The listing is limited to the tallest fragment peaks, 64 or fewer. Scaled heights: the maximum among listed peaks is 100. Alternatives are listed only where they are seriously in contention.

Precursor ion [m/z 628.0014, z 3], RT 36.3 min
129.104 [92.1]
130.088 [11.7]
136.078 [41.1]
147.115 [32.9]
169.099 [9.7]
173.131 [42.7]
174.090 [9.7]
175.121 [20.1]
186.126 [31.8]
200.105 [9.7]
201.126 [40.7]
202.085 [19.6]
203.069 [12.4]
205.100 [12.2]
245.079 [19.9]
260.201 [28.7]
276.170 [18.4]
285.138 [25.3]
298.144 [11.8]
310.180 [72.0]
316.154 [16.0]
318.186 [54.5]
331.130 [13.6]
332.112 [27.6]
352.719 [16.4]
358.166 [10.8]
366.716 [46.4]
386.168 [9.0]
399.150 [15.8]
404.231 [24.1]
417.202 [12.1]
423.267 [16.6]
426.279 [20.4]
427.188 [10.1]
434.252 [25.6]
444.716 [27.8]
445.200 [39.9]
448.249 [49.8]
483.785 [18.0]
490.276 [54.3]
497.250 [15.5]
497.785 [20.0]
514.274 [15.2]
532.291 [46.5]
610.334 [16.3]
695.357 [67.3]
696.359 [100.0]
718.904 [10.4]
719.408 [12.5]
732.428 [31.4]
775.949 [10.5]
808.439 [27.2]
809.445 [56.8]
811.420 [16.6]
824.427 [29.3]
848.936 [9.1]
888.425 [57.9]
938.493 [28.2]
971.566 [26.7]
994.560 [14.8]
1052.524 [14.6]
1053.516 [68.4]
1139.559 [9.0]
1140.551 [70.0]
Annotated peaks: 129.104 -> y1-H2O, 130.088 -> y1-NH3, 136.078 -> immonium Y, 147.115 -> y1, 169.099 -> b2-NH3, 186.126 -> b2, 366.716 -> b7²⁺, 426.279 -> y4-CH4SO, 444.716 -> y8²⁺, 448.249 -> b8²⁺, 490.276 -> y4, 497.785 -> b9²⁺, 732.428 -> b7, 824.427 -> y8-CH4SO, 848.936 -> y15²⁺, 888.425 -> y8, 994.560 -> b9
Best hit: GKAQLPHYVPADDPM[Oxidation]VK
Conf.: 90%
Mods: oxidation on M15
Calculated mass: 1880.9455 Da
Bond coverage: 6 of 16
Source protein: Dipeptidase PepV (pepV, A0AAW9K5N3)
Location: 377-393
Precursor neutral mass: 1880.982 Da
Residues whose order the peaks leave open: G1-K2, A3-H7, P10-D13, P14-V16
Probable co-eluting peptide: ISDELYQQTR, 2+, precursor 626.82. Ions: 175.121 -> y1, 201.126 -> b2, 276.170 -> y2, 316.154 -> b3, 404.231 -> y3, 445.200 -> b4, 532.291 -> y4, 695.357 -> y5, 808.439 -> y6

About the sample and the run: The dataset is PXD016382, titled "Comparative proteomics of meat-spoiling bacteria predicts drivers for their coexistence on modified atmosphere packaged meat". Proteolysis was carried out with trypsin. Fragmentation by HCD; spectra measured on Q Exactive HF-X.